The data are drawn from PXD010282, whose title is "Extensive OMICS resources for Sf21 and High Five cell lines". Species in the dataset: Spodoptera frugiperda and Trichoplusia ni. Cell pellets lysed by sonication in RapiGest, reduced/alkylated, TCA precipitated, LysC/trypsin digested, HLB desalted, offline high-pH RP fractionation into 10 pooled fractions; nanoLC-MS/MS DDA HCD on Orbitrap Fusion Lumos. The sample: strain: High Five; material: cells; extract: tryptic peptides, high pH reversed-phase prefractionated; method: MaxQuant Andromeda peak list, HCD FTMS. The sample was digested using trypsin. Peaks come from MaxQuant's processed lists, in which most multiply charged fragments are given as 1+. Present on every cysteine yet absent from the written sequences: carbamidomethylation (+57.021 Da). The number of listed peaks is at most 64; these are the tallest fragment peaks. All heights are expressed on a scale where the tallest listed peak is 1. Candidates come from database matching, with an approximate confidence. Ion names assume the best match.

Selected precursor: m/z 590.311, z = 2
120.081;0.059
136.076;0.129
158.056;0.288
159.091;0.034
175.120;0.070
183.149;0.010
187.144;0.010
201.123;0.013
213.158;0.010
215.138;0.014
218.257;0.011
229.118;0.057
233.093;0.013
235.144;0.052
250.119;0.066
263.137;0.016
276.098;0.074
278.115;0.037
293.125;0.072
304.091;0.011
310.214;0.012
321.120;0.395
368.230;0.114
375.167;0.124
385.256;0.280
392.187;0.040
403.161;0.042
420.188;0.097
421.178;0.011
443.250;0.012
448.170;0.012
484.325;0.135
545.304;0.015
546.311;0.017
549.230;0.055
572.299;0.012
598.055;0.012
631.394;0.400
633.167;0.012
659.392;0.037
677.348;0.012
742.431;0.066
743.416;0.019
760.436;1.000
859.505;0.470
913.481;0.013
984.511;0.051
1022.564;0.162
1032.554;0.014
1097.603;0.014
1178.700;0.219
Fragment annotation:
- y1+, 175.120
- y3+, 385.256
- y4+, 484.325
- y5+, 631.394
- y6+, 760.436
- y7+, 859.505
- y8+, 1022.564
- b1+, 158.056
- b2+, 321.120
- b3+, 420.188
- b4+, 549.230
- y3-NH3+, 368.230
- y6-H2O+, 742.431
- y6-NH3+, 743.416
- b2-NH3+, 304.091
- b3-NH3+, 403.161
- a2+, 293.125
- int(VE-CO), 201.123
- int(VE), 229.118
- int(VPL), 310.214
- immonium F, 120.081
- immonium Y, 136.076
What it could be:
1. [Carbamyl]-NYVEFVPLR: good, 85%
Chemical formula: C55H82N14O15; Explained intensity: 80%; Cleavages seen: 7 of 8; Organism: Trichoplusia ni; Order not fixed by the main ion series: P7-L8